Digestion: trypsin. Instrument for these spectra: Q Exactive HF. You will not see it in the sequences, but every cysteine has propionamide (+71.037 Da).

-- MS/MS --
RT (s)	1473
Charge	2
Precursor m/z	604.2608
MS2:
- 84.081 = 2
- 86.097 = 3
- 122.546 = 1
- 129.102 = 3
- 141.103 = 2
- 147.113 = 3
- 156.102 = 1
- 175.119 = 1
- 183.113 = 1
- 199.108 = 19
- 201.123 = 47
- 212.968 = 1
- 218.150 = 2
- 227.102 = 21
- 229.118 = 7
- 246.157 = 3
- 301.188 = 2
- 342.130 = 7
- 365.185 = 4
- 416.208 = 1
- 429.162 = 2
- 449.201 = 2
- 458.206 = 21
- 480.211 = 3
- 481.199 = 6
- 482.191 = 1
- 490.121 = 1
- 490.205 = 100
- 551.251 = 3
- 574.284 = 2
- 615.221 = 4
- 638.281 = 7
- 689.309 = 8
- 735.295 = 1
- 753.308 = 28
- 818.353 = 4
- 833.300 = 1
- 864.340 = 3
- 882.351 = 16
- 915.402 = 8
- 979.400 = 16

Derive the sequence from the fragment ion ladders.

Precursor m/z = 604.2608, charge = 2+, neutral mass = 1206.507 Da.

The y-ion series, read from the C-terminus, with a start of 19.018 (water plus a proton):
y1 147.113: +128.095 = K
y2 218.150: +71.037 = A
y3 365.185: +147.035 = M(+15.99)
y4 480.211: +115.026 = D
y5 551.251: +71.040 = A
y6 638.281: +87.030 = S
y7 753.308: +115.027 = D
y8 882.351: +129.043 = E
y9 979.400: +97.049 = P
Beyond the last y ion, up to the whole peptide (MH+): 228.11 = a gap that fits D + L/I, or E + V (order open)

Reading, N- to C-terminus: {228.11}PEDSADM[Oxidation]AK (unresolved stretches are given as masses).

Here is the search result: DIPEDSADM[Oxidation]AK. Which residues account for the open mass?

- DI: calculated 228.111, observed 228.11
Its calculated mass is 1206.507 Da, and the precursor gives 1206.507.

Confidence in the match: 0.99
Peak labels:
ion	m/z
immonium K-17	84.081
immonium L/I	86.097
y1-18	129.102
y1	147.113
internal PE-28	199.108
a2	201.123
y2	218.150
internal PE	227.102
b2	229.118
y3-64	301.188
internal PED	342.130
y3	365.185
internal PEDS	429.162
y9-64^2+	458.206
y4	480.211
y9-18^2+	481.199
y9^2+	490.205
y5	551.251
y6-64	574.284
internal PEDSAD	615.221
y6	638.281
y7-64	689.309
y7-18	735.295
y7	753.308
y8-64	818.353
y8-18	864.340
y8	882.351
y9-64	915.402
y9	979.400